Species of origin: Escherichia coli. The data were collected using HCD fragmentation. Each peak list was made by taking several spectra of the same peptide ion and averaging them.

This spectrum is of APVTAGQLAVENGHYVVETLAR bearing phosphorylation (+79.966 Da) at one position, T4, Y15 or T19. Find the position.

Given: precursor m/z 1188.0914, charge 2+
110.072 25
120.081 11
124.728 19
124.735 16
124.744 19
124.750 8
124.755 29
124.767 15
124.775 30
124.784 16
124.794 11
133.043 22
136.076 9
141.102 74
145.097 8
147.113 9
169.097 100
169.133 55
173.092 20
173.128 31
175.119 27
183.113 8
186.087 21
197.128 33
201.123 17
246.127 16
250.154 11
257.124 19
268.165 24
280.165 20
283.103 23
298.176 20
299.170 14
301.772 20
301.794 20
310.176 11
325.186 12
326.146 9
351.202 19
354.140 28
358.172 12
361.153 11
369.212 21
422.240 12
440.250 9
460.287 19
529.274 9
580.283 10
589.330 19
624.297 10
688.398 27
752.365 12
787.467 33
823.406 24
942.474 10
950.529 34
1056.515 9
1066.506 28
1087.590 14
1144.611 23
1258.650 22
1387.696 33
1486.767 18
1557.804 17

The signal assigned to y8 at 950.529, y10 at 1144.611 and y12 at 1387.696 is compatible with T4 and not with Y15. With the modification on T4 there is a fit to y7 at 787.467, y8 at 950.529 and y12 at 1387.696; with it on T19 there is not. It is on T4, making the peptide APVT[Phospho]AGQLAVENGHYVVETLAR.

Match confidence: 99%
Peak annotations: 110.072 -> immonium H; 136.076 -> immonium Y; 141.102 -> a2; 169.097 -> b2; 169.133 -> internal-PV-28; 175.119 -> y1; 186.087 -> internal-GQ; 197.128 -> internal-PV; 250.154 -> b3-18; 257.124 -> internal-AGQ; 268.165 -> b3; 299.170 -> internal-GQL; 351.202 -> b4-98; 422.240 -> b5-98; 460.287 -> y4; 589.330 -> y5; 688.398 -> y6; 787.467 -> y7; 950.529 -> y8; 1056.515 -> b20-18^2; 1087.590 -> y9; 1144.611 -> y10; 1258.650 -> y11; 1387.696 -> y12; 1486.767 -> y13; 1557.804 -> y14